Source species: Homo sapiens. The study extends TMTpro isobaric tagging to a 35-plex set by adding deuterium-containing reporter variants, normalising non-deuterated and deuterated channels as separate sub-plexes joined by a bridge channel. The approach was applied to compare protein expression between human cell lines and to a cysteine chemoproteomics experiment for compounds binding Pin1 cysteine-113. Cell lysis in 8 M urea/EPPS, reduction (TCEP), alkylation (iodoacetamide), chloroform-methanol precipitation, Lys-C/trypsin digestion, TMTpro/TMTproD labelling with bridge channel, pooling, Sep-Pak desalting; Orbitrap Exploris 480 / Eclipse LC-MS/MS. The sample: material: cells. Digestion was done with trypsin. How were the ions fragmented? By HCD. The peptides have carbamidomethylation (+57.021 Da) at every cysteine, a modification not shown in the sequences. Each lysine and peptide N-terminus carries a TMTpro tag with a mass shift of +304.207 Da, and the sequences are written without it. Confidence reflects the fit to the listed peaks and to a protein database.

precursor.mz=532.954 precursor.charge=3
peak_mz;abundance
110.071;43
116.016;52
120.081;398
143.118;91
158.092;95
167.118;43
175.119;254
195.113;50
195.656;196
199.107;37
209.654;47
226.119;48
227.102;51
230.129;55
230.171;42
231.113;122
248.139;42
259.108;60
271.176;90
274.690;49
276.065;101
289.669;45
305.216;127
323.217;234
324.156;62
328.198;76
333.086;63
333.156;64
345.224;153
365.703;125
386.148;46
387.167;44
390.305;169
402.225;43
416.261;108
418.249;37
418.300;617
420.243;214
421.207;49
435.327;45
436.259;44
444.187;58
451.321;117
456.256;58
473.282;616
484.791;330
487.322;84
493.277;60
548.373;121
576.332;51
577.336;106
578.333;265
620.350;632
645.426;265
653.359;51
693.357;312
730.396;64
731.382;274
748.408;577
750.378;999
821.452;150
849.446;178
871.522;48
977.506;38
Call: ICDGVQFGAGIR
P(correct): 99%
Modifications: only the fixed ones
Molecular formula: C63[13C]7H114N18[15N]2O20S
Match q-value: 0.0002
Source protein: Sorting and assembly machinery component 50 homolog (SAMM50, Q9Y512)
Residues: 456-467
Taxon: Homo sapiens
Neutral mass: 1595.840 Da
Peak assignments: 120.081 Imm-F; 158.092 y_1-NH3; 175.119 y_1; 271.176 y_2-NH3; 276.065 int(CD); 305.216 cleaved tag; 328.198 y_3-NH3; 333.086 int(CDG); 333.156 int(QFG); 345.224 y_3; 390.305 a_1; 416.261 y_4; 418.300 b_1; 456.256 y_5-NH3; 473.282 y_5; 578.333 b_2; 620.350 y_6; 693.357 b_3; 731.382 y_7-NH3; 748.408 y_7; 750.378 b_4; 821.452 a_5; 849.446 b_5; 977.506 b_6